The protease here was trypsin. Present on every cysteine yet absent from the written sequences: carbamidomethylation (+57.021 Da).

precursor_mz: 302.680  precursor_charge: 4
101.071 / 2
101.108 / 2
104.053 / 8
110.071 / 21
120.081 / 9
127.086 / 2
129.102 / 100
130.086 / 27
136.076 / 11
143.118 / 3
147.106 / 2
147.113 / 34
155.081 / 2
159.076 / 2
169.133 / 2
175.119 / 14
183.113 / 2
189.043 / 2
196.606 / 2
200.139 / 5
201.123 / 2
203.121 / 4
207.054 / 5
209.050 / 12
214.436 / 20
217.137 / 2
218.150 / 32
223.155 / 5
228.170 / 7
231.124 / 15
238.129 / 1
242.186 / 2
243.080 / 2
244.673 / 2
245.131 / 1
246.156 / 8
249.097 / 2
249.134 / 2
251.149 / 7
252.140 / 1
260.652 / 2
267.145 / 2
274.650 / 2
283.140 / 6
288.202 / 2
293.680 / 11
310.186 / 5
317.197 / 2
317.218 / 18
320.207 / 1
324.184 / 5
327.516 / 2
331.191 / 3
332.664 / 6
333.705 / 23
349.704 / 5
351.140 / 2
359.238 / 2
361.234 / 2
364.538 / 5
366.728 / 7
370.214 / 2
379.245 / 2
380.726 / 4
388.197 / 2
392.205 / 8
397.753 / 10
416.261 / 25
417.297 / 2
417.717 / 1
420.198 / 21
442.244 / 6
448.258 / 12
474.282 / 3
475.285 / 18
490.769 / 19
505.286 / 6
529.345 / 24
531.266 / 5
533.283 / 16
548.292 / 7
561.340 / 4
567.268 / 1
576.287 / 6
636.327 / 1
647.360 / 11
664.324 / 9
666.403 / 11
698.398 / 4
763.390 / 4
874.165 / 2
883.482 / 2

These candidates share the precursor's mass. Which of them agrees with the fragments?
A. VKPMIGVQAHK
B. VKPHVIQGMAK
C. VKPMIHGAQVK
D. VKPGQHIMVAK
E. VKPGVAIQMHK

Candidate D: VKPGQHIMVAK. Matching the b and y ions to the spectrum gives 7 for A, 11 for B, 7 for C, 16 for D and 7 for E.

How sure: 0.99
Fragment matches:
129.102 → y1-18
147.113 → y1
218.150 → y2
130.086 → y1-17
420.198 → PGQH internal
110.071 → Imm-H
490.769 → y9^2
317.218 → y3
533.283 → PGQHI internal
448.258 → y4
647.360 → b6
664.324 → PGQHIM internal
104.053 → Imm-M
228.170 → b2
283.140 → PGQ internal
442.244 → y8^2
324.184 → b6^2
349.704 → y6^2
200.139 → y2-18
561.340 → y5
380.726 → b7^2
698.398 → y6
327.516 → y9^3
883.482 → y8
101.108 → Imm-K
101.071 → Imm-Q
201.123 → y2-17
370.214 → y10^3
183.113 → b4-17^2